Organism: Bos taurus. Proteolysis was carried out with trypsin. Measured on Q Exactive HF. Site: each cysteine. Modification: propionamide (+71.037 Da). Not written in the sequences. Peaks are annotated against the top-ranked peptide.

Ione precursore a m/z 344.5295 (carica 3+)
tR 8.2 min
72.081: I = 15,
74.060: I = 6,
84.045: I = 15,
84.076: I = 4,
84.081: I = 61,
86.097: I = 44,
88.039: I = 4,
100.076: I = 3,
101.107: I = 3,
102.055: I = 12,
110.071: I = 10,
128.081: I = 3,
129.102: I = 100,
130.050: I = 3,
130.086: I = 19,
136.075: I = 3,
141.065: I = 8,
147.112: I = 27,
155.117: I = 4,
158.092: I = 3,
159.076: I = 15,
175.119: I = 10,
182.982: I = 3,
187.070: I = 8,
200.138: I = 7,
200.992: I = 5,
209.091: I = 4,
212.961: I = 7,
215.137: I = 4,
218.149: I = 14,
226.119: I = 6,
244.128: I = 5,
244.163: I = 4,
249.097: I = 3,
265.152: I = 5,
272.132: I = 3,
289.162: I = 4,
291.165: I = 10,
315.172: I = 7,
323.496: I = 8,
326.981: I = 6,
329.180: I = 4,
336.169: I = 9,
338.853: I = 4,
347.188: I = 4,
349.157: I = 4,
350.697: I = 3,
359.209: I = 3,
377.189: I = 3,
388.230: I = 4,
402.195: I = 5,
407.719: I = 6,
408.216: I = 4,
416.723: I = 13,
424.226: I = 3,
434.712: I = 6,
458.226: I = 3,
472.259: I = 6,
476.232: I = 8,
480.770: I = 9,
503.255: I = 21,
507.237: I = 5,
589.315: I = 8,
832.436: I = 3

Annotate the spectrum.
* 147.112 = y1
* 74.060 = y1(2+)
* 218.149 = y2
* 347.188 = y3
* 476.232 = y4
* 589.315 = y5
* 359.209 = y6(2+)
* 832.436 = y7
* 416.723 = y7(2+)
* 480.770 = y8(2+)
* 200.138 = b2
* 407.719 = b7(2+)
* 129.102 = y1-H2O
* 130.086 = y1-NH3
* 329.180 = y3-H2O
* 458.226 = y4-H2O
* 350.697 = y6-NH3(2+)
* 408.216 = y7-NH3(2+)
* 472.259 = y8-NH3(2+)
* 338.853 = parent-NH3(3+)
* 84.045 = Imm-E-H2O
* 84.081 = Imm-K-NH3
* 86.097 = Imm-L/I
* 88.039 = Imm-D
* 101.107 = Imm-K
* 102.055 = Imm-E

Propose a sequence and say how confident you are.
AKDKLEEAK - 99%

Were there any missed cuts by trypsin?
2 missed: after K2 and K4.

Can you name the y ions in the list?
y1, y2, y3, y4, y5, y6, y7 and y8.

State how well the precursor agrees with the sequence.
The calculated m/z is 344.5292, so the error is +0.8 ppm.

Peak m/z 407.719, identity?
The peak at m/z 407.719 is the ion b7(2+), which here means the first 7 residues (AKDKLEE), charge 2+.